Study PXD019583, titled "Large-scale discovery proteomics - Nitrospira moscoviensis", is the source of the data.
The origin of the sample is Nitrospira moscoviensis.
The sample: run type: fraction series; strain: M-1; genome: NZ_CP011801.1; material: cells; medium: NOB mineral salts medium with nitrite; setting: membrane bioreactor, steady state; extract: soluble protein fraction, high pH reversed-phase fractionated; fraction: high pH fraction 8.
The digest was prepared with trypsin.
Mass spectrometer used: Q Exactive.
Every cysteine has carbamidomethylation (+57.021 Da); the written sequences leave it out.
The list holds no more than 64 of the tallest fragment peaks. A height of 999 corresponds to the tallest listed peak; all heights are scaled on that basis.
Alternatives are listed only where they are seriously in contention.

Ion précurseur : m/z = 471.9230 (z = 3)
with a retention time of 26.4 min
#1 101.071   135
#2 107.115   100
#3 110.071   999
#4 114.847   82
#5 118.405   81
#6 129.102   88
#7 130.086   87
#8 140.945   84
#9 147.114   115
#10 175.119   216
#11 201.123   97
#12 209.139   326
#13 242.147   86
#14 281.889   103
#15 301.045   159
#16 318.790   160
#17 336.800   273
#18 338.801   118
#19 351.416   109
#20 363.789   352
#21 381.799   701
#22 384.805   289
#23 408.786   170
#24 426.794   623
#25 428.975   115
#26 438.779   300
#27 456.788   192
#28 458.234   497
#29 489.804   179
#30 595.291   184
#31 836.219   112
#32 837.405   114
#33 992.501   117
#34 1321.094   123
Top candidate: HVQLVLEHPGER
Probability: 90%
Mods: none
Precursor mass error: -3.7 ppm
Intensity explained: 33%
Bonds covered: 4 of 11
Protein: histidine kinase (NITMOv2_2232, A0A0K2GCH3)
Explained peaks:
m/z 101.071: imm Q
m/z 110.071: imm H
m/z 175.119: y1
m/z 209.139: a2
m/z 458.234: y4
m/z 595.291: y5
m/z 837.405: y7